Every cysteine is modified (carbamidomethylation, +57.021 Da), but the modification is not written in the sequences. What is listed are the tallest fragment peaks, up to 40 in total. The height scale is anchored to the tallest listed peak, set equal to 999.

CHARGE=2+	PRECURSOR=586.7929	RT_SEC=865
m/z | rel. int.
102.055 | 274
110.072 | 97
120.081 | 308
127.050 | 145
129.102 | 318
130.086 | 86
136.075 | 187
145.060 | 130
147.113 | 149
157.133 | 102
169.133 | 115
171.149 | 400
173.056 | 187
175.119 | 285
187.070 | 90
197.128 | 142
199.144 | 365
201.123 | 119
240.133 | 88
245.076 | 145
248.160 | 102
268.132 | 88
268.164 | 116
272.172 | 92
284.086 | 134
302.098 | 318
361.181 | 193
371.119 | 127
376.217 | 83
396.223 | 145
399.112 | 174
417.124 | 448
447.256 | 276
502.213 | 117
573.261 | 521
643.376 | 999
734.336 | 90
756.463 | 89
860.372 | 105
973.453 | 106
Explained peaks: 147.113 (y1); 248.160 (y2); 376.217 (y3); 447.256 (y4); 643.376 (y6); 756.463 (y7); 173.056 (b2); 302.098 (b3); 417.124 (b4); 129.102 (y1-H2O); 130.086 (y1-NH3); 284.086 (b3-H2O); 399.112 (b4-H2O); 145.060 (a2); 268.164 (int. PVA); 396.223 (int. PVAQ); 102.055 (imm(E))
Peptide: N(deam)GEDIPVAQTK (0.99)
Modifications: deamidation on N1
Elemental formula: C49H81N13O20
Backbone bonds with an ion: 8 of 10
Residues the ladder does not order: N1-G2, P6-V7

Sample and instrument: Derived from Homo sapiens. Sample conditions: run type: fraction series; material: post-mortem brain tissue; clinical group: dementia; fraction: ERLIC fraction 17. Digestion was done with trypsin. Dissociation method: HCD.